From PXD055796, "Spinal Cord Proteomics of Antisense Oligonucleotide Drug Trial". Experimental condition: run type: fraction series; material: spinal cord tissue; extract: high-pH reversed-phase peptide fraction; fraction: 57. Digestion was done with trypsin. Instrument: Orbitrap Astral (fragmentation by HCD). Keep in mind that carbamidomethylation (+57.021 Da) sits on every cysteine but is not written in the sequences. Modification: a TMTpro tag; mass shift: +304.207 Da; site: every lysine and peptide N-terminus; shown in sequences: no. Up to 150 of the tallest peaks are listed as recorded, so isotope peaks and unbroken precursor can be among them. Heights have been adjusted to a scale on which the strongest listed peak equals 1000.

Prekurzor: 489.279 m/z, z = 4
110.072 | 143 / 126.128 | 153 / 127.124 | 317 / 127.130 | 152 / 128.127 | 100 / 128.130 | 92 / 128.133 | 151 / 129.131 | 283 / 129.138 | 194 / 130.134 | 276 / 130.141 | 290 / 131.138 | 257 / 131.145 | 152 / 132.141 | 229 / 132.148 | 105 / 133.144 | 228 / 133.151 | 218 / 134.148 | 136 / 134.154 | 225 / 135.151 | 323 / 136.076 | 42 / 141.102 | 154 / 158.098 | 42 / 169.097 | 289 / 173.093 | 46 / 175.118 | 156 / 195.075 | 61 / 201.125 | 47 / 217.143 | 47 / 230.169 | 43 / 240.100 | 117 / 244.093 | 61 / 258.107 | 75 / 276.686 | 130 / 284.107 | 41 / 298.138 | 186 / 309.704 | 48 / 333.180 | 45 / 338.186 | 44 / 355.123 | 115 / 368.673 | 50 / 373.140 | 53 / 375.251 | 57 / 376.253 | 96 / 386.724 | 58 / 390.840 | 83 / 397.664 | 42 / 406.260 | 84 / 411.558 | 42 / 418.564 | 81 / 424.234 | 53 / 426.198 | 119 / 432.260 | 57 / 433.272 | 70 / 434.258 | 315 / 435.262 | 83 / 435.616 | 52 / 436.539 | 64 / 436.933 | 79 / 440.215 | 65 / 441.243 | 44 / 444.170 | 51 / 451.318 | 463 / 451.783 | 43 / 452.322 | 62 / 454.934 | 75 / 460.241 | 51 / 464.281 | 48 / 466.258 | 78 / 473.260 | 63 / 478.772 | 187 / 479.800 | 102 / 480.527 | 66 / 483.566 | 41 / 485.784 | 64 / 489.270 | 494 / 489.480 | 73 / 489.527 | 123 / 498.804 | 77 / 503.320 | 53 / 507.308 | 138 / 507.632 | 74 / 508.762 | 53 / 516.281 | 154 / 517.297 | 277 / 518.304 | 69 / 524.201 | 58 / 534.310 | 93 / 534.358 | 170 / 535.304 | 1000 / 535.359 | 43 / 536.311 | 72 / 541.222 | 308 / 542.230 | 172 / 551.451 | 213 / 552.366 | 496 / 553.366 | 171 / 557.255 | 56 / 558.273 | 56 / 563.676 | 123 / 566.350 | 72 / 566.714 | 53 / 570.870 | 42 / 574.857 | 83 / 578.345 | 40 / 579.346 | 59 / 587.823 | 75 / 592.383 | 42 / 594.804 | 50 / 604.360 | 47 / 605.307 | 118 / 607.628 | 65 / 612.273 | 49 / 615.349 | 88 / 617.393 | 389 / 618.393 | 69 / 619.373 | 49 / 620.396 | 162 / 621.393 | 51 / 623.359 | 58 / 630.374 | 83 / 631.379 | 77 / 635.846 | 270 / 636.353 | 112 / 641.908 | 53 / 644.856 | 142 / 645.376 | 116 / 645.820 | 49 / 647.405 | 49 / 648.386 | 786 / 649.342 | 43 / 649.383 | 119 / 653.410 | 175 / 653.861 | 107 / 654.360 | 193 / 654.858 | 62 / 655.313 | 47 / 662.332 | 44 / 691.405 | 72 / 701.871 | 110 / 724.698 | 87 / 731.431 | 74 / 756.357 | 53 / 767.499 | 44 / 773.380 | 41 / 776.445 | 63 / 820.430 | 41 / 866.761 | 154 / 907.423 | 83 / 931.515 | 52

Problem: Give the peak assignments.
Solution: 451.318 -> y1 +K | 552.366 -> y2 +T | 276.686 -> y2 2+ | 653.410 -> y3 +T | 653.861 -> y9 2+ | 434.258 -> b1 +E | 535.304 -> b2 +T | 648.386 -> b3 +L | 534.358 -> y2-H2O | 432.260 -> y5-H2O 2+ | 644.856 -> y9-H2O 2+ | 517.297 -> b2-H2O | 630.374 -> b3-H2O | 406.260 -> a1 | 507.308 -> a2 | 620.396 -> a3 | 298.138 -> int PAE | 426.198 -> int PAEQ | 444.170 -> int AEQD | 541.222 -> int PAEQD | 126.128 -> reporter ion | 127.124 -> reporter ion | 127.130 -> reporter ion | 128.127 -> reporter ion | 128.130 -> reporter ion | 128.133 -> reporter ion | 129.131 -> reporter ion | 129.138 -> reporter ion | 130.134 -> reporter ion | 130.141 -> reporter ion | 131.138 -> reporter ion | 131.145 -> reporter ion | 132.141 -> reporter ion | 132.148 -> reporter ion | 133.144 -> reporter ion | 133.151 -> reporter ion | 134.148 -> reporter ion | 134.154 -> reporter ion | 135.151 -> reporter ion | 435.262 -> b1 isotope | 452.322 -> y1 isotope | 518.304 -> b2-H2O isotope | 535.359 -> y2-H2O isotope | 536.311 -> b2 isotope | 542.230 -> int PAEQD isotope | 553.366 -> y2 isotope | 621.393 -> a3 isotope

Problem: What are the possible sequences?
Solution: ETLPAEQDLTTK (99%)

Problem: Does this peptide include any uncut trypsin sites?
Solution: None.

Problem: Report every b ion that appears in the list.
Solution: b1, b2 and b3.

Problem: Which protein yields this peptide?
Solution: Proteasome subunit alpha type-1 (PSMA1, P25786), residues 197 to 208.

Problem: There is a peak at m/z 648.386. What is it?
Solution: m/z 648.386: b3, the first 3 residues (ETL), charge 1+.